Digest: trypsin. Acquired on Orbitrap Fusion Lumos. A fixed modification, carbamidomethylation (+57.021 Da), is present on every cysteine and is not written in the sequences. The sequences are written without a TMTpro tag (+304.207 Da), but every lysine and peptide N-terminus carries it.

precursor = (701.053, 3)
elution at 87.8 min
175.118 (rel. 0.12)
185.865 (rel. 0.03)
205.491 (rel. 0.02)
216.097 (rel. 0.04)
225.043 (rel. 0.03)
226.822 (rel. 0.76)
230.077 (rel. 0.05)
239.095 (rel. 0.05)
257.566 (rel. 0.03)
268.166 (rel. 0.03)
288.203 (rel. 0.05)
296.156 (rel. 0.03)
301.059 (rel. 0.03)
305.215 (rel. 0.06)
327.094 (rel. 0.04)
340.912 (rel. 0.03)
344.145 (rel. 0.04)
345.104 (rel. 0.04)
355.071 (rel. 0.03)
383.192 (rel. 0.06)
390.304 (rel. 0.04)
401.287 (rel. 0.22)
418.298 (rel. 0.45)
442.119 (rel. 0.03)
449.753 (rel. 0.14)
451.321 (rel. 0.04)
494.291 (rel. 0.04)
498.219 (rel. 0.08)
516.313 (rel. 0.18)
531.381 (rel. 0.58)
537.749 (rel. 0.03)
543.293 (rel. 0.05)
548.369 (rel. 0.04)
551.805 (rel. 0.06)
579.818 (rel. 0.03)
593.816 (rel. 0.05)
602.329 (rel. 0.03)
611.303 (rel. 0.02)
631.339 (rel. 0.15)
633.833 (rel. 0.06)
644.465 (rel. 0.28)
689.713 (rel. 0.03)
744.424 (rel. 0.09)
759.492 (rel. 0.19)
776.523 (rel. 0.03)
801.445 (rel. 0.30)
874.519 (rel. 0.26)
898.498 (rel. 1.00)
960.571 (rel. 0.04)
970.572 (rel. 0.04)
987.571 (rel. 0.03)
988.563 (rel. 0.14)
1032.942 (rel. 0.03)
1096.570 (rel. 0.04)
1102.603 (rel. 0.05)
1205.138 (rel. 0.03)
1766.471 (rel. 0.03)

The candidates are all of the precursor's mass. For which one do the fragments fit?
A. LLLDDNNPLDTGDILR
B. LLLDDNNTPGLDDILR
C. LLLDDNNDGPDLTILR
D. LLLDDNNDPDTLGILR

B, LLLDDNNTPGLDDILR.

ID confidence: 0.99
Labelled peaks: 175.118 y1, 216.097 NT internal, 230.077 DN internal, 268.166 PGL internal, 288.203 y2, 305.215 whole tag, 344.145 LDD internal, 345.104 DDN internal, 383.192 PGLD internal, 390.304 a1, 401.287 y3, 418.298 b1, 449.753 y8^2, 498.219 PGLDD internal, 516.313 y4, 531.381 b2, 611.303 PGLDDI internal, 631.339 y5, 644.465 b3, 744.424 y6, 759.492 b4, 801.445 y7, 874.519 b5, 898.498 y8, 960.571 a6, 988.563 b6, 1096.570 y10-NH3, 1102.603 b7